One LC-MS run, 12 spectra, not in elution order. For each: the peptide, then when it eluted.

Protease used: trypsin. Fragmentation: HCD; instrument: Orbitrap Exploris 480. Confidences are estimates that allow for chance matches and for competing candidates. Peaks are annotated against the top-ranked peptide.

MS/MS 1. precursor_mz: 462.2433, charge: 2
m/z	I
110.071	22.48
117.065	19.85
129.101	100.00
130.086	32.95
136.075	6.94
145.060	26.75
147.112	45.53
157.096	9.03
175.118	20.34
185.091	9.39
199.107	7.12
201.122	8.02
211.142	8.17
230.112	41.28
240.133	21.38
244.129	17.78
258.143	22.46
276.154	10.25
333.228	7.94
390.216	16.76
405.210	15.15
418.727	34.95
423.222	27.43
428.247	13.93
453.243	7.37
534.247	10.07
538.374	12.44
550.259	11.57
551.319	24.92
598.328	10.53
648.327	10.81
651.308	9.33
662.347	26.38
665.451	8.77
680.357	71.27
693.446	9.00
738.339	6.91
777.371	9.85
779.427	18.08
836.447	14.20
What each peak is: 147.112 y1; 276.154 y2; 423.222 y3; 551.319 y4; 680.357 y5; 779.427 y6; 390.216 y6 2+; 836.447 y7; 418.727 y7 2+; 145.060 b2; 244.129 b3; 648.327 b6; 777.371 b7; 129.101 y1-H2O; 130.086 y1-NH3; 258.143 y2-H2O; 405.210 y3-H2O; 662.347 y5-H2O; 117.065 a2; 157.096 int. GV
Leading candidate: SGVEKFEK, 0.99
RT (min): 14.9

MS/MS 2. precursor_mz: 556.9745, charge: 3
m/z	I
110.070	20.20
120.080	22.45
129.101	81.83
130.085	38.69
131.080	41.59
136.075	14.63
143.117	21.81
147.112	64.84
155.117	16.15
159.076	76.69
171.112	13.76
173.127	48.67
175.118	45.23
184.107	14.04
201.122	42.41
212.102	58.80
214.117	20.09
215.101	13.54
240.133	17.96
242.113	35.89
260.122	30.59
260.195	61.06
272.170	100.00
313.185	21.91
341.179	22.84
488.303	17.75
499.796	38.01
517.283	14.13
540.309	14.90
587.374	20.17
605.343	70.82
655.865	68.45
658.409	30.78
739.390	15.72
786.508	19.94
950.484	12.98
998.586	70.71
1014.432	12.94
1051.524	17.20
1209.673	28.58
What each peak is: 147.112 y1; 260.195 y2; 488.303 y4; 587.374 y5; 658.409 y6; 786.508 y7; 998.586 y9; 499.796 y9 2+; 1209.673 y11; 605.343 y11 2+; 655.865 y12 2+; 159.076 b2; 260.122 b3; 129.101 y1-H2O; 130.085 y1-NH3; 242.113 b3-H2O; 341.179 b4-H2O; 131.080 a2; 143.117 int. AV-CO; 171.112 int. AV; 173.127 int. TV-CO; 184.107 int. PN-CO; 201.122 int. TV; 212.102 int. PN
Leading candidate: TGTVTPNPDKAVVEIK, 0.99
RT (min): 28.2

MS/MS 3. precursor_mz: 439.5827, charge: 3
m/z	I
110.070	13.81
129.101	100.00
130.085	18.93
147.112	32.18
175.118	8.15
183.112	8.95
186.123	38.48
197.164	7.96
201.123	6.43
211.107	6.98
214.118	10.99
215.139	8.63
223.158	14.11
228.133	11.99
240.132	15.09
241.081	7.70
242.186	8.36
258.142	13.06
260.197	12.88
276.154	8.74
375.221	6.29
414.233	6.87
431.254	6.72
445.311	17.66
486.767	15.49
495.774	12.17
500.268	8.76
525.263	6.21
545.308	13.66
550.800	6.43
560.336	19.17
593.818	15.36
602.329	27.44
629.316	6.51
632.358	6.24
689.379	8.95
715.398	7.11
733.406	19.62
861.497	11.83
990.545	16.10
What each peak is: 147.112 y1; 276.154 y2; 375.221 y3; 632.358 y5; 733.406 y6; 861.497 y7; 431.254 y7 2+; 990.545 y8; 495.774 y8 2+; 545.308 y9 2+; 602.329 y10 2+; 228.133 b2; 129.101 y1-H2O; 130.085 y1-NH3; 258.142 y2-H2O; 715.398 y6-H2O; 486.767 y8-H2O 2+; 593.818 y10-NH3 2+; 211.107 b2-NH3; 186.123 int. NV-CO; 214.118 int. NV
Leading candidate: INVEKTEKVEK, 0.99
Likely co-fragmented peptide: KLEEEEDGKLK, 3+, precursor 439.90. Ions: 242.186 b2; 260.197 y2; 445.311 y4; 500.268 b4; 560.336 y5; 689.379 y6
RT (min): 14.9

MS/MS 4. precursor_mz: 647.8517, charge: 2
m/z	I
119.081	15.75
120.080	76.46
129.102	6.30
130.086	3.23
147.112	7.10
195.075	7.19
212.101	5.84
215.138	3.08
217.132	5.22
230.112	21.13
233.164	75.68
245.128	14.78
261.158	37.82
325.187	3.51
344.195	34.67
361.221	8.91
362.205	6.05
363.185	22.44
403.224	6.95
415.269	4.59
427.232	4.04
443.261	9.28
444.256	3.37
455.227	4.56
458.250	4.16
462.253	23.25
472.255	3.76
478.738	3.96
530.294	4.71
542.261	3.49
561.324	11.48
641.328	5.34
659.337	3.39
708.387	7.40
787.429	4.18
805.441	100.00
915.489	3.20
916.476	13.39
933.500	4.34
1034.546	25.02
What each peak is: 147.112 y1; 363.185 y3; 462.253 y4; 561.324 y5; 708.387 y6; 805.441 y7; 403.224 y7 2+; 933.500 y8; 1034.546 y9; 261.158 b2; 362.205 b3; 129.102 y1-H2O; 130.086 y1-NH3; 787.429 y7-H2O; 916.476 y8-NH3; 458.250 y8-H2O 2+; 344.195 b3-H2O; 472.255 b4-H2O; 915.489 b8-NH3; 233.164 a2; 212.101 int. TQ-H2O; 215.138 int. LT; 217.132 int. PF-CO; 230.112 int. TQ; 245.128 int. PF; 443.261 int. PFVV; 530.294 int. PFVVS; 659.337 int. PFVVSE; 120.080 Imm-F
Leading candidate: FLTQPFVVSEK, 0.99
RT (min): 38.9

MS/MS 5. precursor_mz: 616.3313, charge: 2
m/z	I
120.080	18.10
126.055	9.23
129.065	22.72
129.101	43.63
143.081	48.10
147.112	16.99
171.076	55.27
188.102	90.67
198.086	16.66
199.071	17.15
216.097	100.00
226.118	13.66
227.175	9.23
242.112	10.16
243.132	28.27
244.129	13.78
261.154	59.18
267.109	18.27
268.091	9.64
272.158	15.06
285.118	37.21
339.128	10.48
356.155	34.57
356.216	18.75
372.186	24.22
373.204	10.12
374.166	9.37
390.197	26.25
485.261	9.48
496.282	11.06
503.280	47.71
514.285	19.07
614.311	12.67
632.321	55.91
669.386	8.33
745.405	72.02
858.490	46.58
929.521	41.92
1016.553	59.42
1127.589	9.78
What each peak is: 147.112 y1; 261.154 y2; 390.197 y3; 503.280 y4; 632.321 y5; 745.405 y6; 373.204 y6 2+; 858.490 y7; 929.521 y8; 1016.553 y9; 216.097 b2; 374.166 b4; 129.101 y1-H2O; 244.129 y2-NH3; 372.186 y3-H2O; 614.311 y5-H2O; 198.086 b2-H2O; 199.071 b2-NH3; 285.118 b3-H2O; 356.155 b4-H2O; 188.102 a2; 227.175 int. LL; 243.132 int. LE; 272.158 int. SAL; 356.216 int. LLE; 485.261 int. LELE
Leading candidate: NTSALLELENK, 0.90
RT (min): 34.0

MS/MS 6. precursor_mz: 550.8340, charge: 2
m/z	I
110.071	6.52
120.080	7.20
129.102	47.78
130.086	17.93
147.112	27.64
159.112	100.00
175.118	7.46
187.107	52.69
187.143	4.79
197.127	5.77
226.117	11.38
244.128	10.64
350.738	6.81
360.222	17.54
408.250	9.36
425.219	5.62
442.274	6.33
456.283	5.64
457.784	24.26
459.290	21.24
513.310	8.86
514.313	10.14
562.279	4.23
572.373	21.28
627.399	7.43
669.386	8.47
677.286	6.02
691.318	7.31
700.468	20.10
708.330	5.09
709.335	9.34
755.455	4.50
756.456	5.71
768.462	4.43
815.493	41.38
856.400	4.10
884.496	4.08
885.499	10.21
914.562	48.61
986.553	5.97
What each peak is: 147.112 y1; 360.222 y4; 459.290 y5; 572.373 y6; 700.468 y7; 350.738 y7 2+; 815.493 y8; 408.250 y8 2+; 914.562 y9; 457.784 y9 2+; 187.107 b2; 129.102 y1-H2O; 130.086 y1-NH3; 159.112 a2; 244.128 int. DK
Leading candidate: SVVDKIVGGVK, 0.99
RT (min): 30.6

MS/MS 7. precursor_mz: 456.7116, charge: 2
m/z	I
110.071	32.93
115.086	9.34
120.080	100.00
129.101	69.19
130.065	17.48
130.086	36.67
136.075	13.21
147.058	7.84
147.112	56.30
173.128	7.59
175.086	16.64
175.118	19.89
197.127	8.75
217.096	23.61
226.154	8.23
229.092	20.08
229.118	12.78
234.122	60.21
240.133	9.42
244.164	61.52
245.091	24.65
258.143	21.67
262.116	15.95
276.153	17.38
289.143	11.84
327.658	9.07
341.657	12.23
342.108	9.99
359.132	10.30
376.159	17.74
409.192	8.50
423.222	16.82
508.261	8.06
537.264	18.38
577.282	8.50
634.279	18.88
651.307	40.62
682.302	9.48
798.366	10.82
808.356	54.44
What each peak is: 147.112 y1; 276.153 y2; 423.222 y3; 537.264 y4; 651.307 y5; 798.366 y6; 262.116 b2; 376.159 b3; 129.101 y1-H2O; 130.086 y1-NH3; 258.143 y2-H2O; 634.279 y5-NH3; 245.091 b2-NH3; 359.132 b3-NH3; 234.122 a2; 229.092 int. NN; 120.080 Imm-F
Leading candidate: NFNNFEK, 0.99
RT (min): 22.7

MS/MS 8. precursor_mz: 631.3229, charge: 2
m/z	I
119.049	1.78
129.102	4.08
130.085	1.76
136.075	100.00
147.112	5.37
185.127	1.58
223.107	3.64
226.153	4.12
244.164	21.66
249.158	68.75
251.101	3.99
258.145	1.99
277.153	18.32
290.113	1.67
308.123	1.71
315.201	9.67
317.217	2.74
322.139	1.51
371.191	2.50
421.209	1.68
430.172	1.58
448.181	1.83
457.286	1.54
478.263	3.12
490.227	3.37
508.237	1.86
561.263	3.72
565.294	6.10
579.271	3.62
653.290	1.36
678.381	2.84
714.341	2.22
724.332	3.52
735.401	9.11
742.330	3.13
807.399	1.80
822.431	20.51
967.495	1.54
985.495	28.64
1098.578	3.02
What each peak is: 147.112 y1; 244.164 y2; 315.201 y3; 478.263 y4; 565.294 y5; 678.381 y6; 735.401 y7; 822.431 y8; 985.495 y9; 1098.578 y10; 277.153 b2; 129.102 y1-H2O; 130.085 y1-NH3; 226.153 y2-H2O; 249.158 a2; 223.107 int. YS-CO; 251.101 int. YS; 258.145 int. SGL; 290.113 int. YSG-H2O; 308.123 int. YSG; 322.139 int. SYA; 136.075 Imm-Y
Leading candidate: YLYSGLSYAPK, 0.99
RT (min): 35.1

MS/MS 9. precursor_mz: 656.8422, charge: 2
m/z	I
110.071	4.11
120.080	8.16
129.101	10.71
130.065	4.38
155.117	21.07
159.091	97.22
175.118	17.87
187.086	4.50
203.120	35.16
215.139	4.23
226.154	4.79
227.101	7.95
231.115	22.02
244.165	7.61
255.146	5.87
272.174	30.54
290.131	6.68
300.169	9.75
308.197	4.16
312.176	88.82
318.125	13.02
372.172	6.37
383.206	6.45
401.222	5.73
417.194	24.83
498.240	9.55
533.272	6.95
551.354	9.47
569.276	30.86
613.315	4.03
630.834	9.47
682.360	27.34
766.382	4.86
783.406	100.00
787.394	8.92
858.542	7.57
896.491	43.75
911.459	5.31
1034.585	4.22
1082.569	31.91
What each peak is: 175.118 y1; 312.176 y2; 498.240 y4; 569.276 y5; 682.360 y6; 783.406 y7; 896.491 y8; 1082.569 y9; 231.115 b2; 417.194 b3; 766.382 y7-NH3; 383.206 y7-H2O 2+; 533.272 y9-NH3 2+; 613.315 b5-H2O; 203.120 a2; 215.139 int. IT; 272.174 int. WI-CO; 290.131 int. MW-CO; 300.169 int. WI; 318.125 int. MW; 110.071 Imm-H; 159.091 Imm-W
Leading candidate: VMWITIAADHR, 0.99
RT (min): 39.3

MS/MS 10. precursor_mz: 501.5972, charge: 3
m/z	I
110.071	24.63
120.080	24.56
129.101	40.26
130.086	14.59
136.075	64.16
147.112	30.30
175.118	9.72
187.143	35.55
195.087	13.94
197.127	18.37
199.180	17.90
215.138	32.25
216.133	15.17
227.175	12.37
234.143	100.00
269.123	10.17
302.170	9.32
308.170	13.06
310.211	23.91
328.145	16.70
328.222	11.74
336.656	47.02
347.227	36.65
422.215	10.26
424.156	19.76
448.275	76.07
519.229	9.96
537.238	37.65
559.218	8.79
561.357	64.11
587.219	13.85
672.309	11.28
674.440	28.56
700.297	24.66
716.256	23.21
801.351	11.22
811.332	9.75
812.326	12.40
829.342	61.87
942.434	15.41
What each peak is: 147.112 y1; 234.143 y2; 347.227 y3; 448.275 y4; 561.357 y5; 674.440 y6; 308.170 b3; 422.215 b4; 537.238 b5; 269.123 b5 2+; 700.297 b6; 829.342 b7; 942.434 b8; 129.101 y1-H2O; 130.086 y1-NH3; 216.133 y2-H2O; 519.229 b5-H2O; 811.332 b7-H2O; 672.309 a6; 801.351 a7; 187.143 int. IT-CO; 195.087 int. GH; 197.127 int. IT-H2O; 199.180 int. II-CO; 215.138 int. IT; 227.175 int. II; 302.170 int. TIS; 310.211 int. IIT-H2O; 328.222 int. IIT; 424.156 int. GHND; 110.071 Imm-H; 136.075 Imm-Y
Leading candidate: IGHNDYEIITISK, 0.99
RT (min): 32.7

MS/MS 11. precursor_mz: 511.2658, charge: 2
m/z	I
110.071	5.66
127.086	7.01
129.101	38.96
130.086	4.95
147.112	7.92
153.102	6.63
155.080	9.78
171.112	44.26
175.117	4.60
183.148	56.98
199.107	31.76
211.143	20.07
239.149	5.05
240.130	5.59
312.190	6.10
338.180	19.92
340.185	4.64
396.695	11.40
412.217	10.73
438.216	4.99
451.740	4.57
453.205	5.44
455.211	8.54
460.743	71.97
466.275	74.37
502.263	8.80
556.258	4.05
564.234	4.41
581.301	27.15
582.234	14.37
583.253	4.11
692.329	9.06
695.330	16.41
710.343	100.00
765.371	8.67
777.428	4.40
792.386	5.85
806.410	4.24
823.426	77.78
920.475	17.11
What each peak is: 147.112 y1; 466.275 y3; 581.301 y4; 710.343 y5; 823.426 y6; 412.217 y6 2+; 920.475 y7; 460.743 y7 2+; 199.107 b2; 312.190 b3; 556.258 b5; 438.216 b7 2+; 129.101 y1-H2O; 130.086 y1-NH3; 692.329 y5-H2O; 451.740 y7-H2O 2+; 171.112 a2; 502.263 parent-H2O 2+; 183.148 int. PI-CO; 211.143 int. PI; 340.185 int. PIE; 455.211 int. PIED
Leading candidate: TPIEDYRK, 0.99
RT (min): 17.5

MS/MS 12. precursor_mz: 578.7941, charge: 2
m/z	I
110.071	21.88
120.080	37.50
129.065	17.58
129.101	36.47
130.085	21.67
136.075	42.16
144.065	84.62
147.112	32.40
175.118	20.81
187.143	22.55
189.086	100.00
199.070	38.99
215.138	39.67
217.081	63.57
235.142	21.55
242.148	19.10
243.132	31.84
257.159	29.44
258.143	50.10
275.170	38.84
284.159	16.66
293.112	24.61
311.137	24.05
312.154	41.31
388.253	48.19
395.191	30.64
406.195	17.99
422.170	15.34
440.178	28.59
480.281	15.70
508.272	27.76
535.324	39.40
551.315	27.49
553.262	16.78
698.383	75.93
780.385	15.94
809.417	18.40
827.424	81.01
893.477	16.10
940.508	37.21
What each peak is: 147.112 y1; 275.170 y2; 388.253 y3; 535.324 y4; 698.383 y5; 827.424 y6; 940.508 y7; 217.081 b2; 129.101 y1-H2O; 130.085 y1-NH3; 257.159 y2-H2O; 258.143 y2-NH3; 809.417 y6-H2O; 199.070 b2-H2O; 312.154 b3-H2O; 189.086 a2; 187.143 int. TL-CO; 215.138 int. TL; 242.148 int. LQ; 243.132 int. LE; 293.112 int. EY; 311.137 int. YF; 406.195 int. LEY; 422.170 int. EYF-H2O; 440.178 int. EYF; 553.262 int. LEYF; 120.080 Imm-F; 136.075 Imm-Y
Leading candidate: DTLEYFLQK, 0.99
RT (min): 41.8